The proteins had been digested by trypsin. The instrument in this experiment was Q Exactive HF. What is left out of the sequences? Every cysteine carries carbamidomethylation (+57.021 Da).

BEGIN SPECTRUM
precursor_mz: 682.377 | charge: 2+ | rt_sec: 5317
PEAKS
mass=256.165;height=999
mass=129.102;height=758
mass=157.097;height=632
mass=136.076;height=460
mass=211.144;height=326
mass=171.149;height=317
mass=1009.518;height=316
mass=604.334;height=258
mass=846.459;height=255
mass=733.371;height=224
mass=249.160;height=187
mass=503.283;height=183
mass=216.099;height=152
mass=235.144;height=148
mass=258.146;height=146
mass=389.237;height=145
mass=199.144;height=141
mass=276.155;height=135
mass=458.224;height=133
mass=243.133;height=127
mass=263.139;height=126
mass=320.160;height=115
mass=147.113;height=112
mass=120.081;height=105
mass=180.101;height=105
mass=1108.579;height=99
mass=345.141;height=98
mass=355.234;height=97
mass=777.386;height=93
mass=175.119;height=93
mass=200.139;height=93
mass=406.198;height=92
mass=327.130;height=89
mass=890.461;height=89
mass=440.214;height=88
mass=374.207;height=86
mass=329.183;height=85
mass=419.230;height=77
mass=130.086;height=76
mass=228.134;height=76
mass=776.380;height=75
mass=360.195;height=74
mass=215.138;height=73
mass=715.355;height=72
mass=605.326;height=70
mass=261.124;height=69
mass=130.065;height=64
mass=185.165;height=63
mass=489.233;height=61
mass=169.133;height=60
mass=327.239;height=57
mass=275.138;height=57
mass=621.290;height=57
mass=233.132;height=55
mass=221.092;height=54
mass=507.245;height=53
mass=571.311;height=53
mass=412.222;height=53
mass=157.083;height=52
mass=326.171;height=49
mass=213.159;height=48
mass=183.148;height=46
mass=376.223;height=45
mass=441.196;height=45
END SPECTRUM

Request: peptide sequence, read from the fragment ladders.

The precursor ion at m/z 682.377 carries charge 2+, so its neutral mass is 1362.739 Da.

The y-ion series, read from the C-terminus, with a start of 19.018 (water plus a proton):
y1 147.113: +128.095 = K
y2 276.155: +129.042 = E
y3 389.237: +113.082 = L/I
y4 503.283: +114.046 = N
y5 604.334: +101.051 = T
y6 733.371: +129.037 = E
y7 846.459: +113.088 = L/I
y8 1009.518: +163.059 = Y
y9 1108.579: +99.061 = V
Subtracting the last y ion from MH+: 255.17 = a gap, perhaps R + V

For the b series, read from the N-terminus and start from a proton (1.007):
b? 157.097: +156.090 = a gap, perhaps R, or G + V
b? 256.165: +99.068 = V
b? 355.234: +99.069 = V

Sequence with mass gaps: {156.090}VVYLETNLEK. L is written for L/I.

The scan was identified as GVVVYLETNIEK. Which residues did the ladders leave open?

GV weighs 156.090, for the gap of 156.090.
Whole peptide: calculated 1362.739 Da, measured 1362.739.

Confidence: firm, 99%
Ion assignments: a2 = 129.102; y1-NH3 = 130.086; immonium Y = 136.076; y1 = 147.113; b2 = 157.097; internal VV-CO = 171.149; internal VV = 199.144; internal NI-CO = 200.139; internal LE-CO = 215.138; internal TN = 216.099; internal NI = 228.134; internal VY-CO = 235.144; internal LE = 243.133; b3 = 256.165; y2-H2O = 258.146; internal VY = 263.139; y2 = 276.155; internal ETN-H2O = 327.130; a4 = 327.239; internal TNI = 329.183; internal ETN = 345.141; b4 = 355.234; internal VYL = 376.223; y3 = 389.237; internal YLE = 406.198; internal LETN = 458.224; y4 = 503.283; internal YLET = 507.245; y5 = 604.334; y6-H2O = 715.355; y6 = 733.371; y7 = 846.459; y8 = 1009.518; y9 = 1108.579